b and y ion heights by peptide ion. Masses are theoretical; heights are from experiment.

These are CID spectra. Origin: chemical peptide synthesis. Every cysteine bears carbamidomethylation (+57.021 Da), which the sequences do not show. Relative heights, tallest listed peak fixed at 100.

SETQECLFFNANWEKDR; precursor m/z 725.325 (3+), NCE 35
209.624: 1 y(3)^2
217.082: 5 b(2)
274.145: 1 y(4)^2
290.146: 1 y(2)
318.130: 3 b(3)
367.185: 1 y(5)^2
418.241: 1 y(3)
424.206: 1 y(6)^2
446.188: 1 b(4)
459.725: 1 y(7)^2
516.747: 4 y(8)^2
547.283: 1 y(4)
575.231: 4 b(5)
590.281: 10 y(9)^2
663.815: 12 y(10)^2
720.357: 1 y(11)^2
733.363: 1 y(5)
735.261: 1 b(6)
800.372: 36 y(12)^2
847.406: 1 y(6)
848.345: 2 b(7)
864.894: 57 y(13)^2
918.443: 1 y(7)
928.923: 35 y(14)^2
979.447: 100 y(15)^2
995.414: 1 b(8)
1000.428: 1 b(16)^2
1032.486: 1 y(8)
1142.482: 1 b(9)
1179.554: 1 y(9)
1256.525: 1 b(10)
1326.623: 1 y(10)
1327.562: 1 b(11)

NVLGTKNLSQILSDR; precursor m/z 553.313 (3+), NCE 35
175.119: 1 y(1)
189.093: 1 y(3)^2
214.119: 11 b(2)
245.635: 1 y(4)^2
290.146: 3 y(2)
302.177: 1 y(5)^2
307.187: 1 b(6)^2
327.203: 9 b(3)
364.208: 1 b(7)^2
366.206: 3 y(6)^2
377.178: 20 y(3)
384.224: 1 b(4)
409.722: 2 y(7)^2
420.751: 1 b(8)^2
464.267: 3 b(9)^2
466.264: 1 y(8)^2
485.272: 2 b(5)
490.262: 30 y(4)
523.285: 1 y(9)^2
528.296: 17 b(10)^2
584.838: 23 b(11)^2
587.333: 2 y(10)^2
603.346: 13 y(5)
613.367: 1 b(6)
637.857: 4 y(11)^2
641.380: 16 b(12)^2
666.367: 36 y(12)^2
684.896: 5 b(13)^2
722.910: 100 y(13)^2
727.410: 1 b(7)
731.405: 7 y(6)
742.409: 1 b(14)^2
772.444: 1 y(14)^2
818.437: 2 y(7)
840.494: 2 b(8)
927.526: 3 b(9)
931.521: 1 y(8)
1045.564: 1 y(9)
1055.584: 3 b(10)
1168.668: 1 b(11)

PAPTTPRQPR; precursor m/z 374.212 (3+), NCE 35
169.097: 7 b(2)
175.119: 1 y(1)
266.150: 1 b(3)
272.172: 1 y(2)
278.669: 1 y(4)^2
327.196: 1 y(5)^2
361.203: 1 b(7)^2
377.720: 1 y(6)^2
400.230: 1 y(3)
425.233: 1 b(8)^2
428.243: 1 y(7)^2
468.245: 2 b(5)
473.759: 1 b(9)^2
476.770: 100 y(8)^2
512.288: 6 y(9)^2
556.331: 1 y(4)
849.458: 1 b(8)

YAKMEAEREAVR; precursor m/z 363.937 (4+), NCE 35
173.116: 1 y(3)^2
175.119: 1 y(1)
182.105: 1 b(3)^2
235.108: 2 b(2)
237.637: 1 y(4)^2
247.625: 1 b(4)^2
253.808: 1 y(6)^3
274.187: 1 y(2)
277.487: 1 y(7)^3
312.147: 1 b(5)^2
315.688: 2 y(5)^2
320.502: 1 y(8)^3
327.160: 1 b(8)^3
345.224: 1 y(3)
347.665: 5 b(6)^2
363.203: 1 b(3)
364.182: 1 y(9)^3
370.175: 1 b(9)^3
380.209: 7 y(6)^2
393.854: 1 b(10)^3
406.880: 26 y(10)^3
415.728: 17 y(7)^2
426.876: 1 b(11)^3
430.559: 100 y(11)^3
474.267: 2 y(4)
480.249: 8 y(8)^2
490.237: 1 b(8)^2
494.243: 1 b(4)
545.769: 18 y(9)^2
554.758: 1 b(9)^2
590.277: 1 b(10)^2
609.817: 1 y(10)^2
623.286: 1 b(5)
630.368: 1 y(5)
639.811: 1 b(11)^2
645.335: 1 y(11)^2
694.323: 1 b(6)
759.411: 1 y(6)
830.448: 1 y(7)
959.490: 1 y(8)

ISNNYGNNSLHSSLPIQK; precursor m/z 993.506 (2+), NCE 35
315.166: 1 b(3)
388.255: 3 y(3)
429.209: 2 b(4)
485.308: 86 y(4)
592.273: 7 b(5)
598.392: 12 y(5)
612.341: 1 y(11)^2
649.294: 2 b(6)
651.297: 1 b(12)^2
669.362: 2 y(12)^2
685.424: 16 y(6)
697.873: 4 y(13)^2
751.355: 1 b(14)^2
763.337: 4 b(7)
772.456: 46 y(7)
779.405: 11 y(14)^2
836.426: 16 y(15)^2
877.380: 4 b(8)
893.448: 34 y(16)^2
909.515: 46 y(8)
920.453: 14 b(17)^2
936.964: 24 y(17)^2
964.412: 4 b(9)
1022.599: 11 y(9)
1077.496: 4 b(10)
1109.631: 17 y(10)
1214.555: 36 b(11)
1223.674: 13 y(11)
1301.587: 18 b(12)
1337.717: 8 y(12)
1388.619: 14 b(13)
1394.739: 44 y(13)
1501.703: 100 b(14)
1557.802: 8 y(14)
1598.756: 2 b(15)
1671.845: 1 y(15)
1711.840: 18 b(16)
1785.888: 1 y(16)
1839.898: 3 b(17)

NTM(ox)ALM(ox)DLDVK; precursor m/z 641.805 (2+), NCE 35
216.098: 13 b(2)
246.181: 33 y(2)
295.163: 1 y(5)^2
361.208: 47 y(3)
363.133: 21 b(3)
425.223: 2 y(7)^2
434.170: 24 b(4)
460.742: 1 y(8)^2
474.292: 20 y(4)
534.259: 60 y(9)^2
547.254: 27 b(5)
584.783: 51 y(10)^2
589.319: 33 y(5)
694.290: 13 b(6)
736.355: 68 y(6)
809.317: 14 b(7)
849.439: 54 y(7)
920.476: 100 y(8)
922.401: 31 b(8)
1037.428: 45 b(9)
1067.511: 68 y(9)
1136.496: 40 b(10)

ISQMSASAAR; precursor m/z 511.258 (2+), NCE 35
175.119: 8 y(1)
201.123: 7 b(2)
238.135: 1 y(5)^2
246.156: 9 y(2)
281.651: 1 y(6)^2
317.193: 15 y(3)
329.182: 18 b(3)
347.171: 4 y(7)^2
404.225: 60 y(4)
411.200: 43 y(8)^2
454.716: 26 y(9)^2
460.222: 22 b(4)
475.262: 51 y(5)
547.254: 16 b(5)
562.294: 100 y(6)
618.292: 16 b(6)
693.335: 60 y(7)
705.324: 4 b(7)
776.361: 5 b(8)
821.393: 26 y(8)
847.398: 6 b(9)
908.425: 18 y(9)

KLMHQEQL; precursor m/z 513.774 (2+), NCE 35
242.186: 17 b(2)
255.646: 1 b(4)^2
260.160: 6 y(2)
319.676: 2 b(5)^2
373.227: 10 b(3)
384.197: 8 b(6)^2
389.203: 3 y(3)
393.184: 15 y(6)^2
448.226: 100 b(7)^2
449.726: 8 y(7)^2
510.286: 1 b(4)
517.262: 1 y(4)
638.344: 15 b(5)
654.321: 26 y(5)
767.387: 27 b(6)
785.361: 15 y(6)
895.445: 7 b(7)
898.445: 16 y(7)